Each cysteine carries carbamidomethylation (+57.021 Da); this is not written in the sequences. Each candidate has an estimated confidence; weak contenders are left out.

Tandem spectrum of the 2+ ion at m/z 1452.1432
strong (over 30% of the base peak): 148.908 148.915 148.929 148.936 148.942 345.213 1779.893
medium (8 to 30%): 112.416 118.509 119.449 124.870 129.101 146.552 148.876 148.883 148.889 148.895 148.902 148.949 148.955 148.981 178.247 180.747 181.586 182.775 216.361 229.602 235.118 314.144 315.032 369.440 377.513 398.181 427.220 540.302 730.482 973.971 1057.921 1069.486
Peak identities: y3 +PTK at 345.213, y17 at 1779.893, y1-H2O at 129.101
Rank 1: GTYMDMMYMPDALHAAISLMEADPTK
Match confidence: low, 60%

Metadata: The sample derives from Prevotella intermedia ATCC 25611 = DSM 20706. Recorded for this sample: strain: ATCC 25611. Digestion: trypsin. For these measurements the instrument was Orbitrap Fusion Lumos.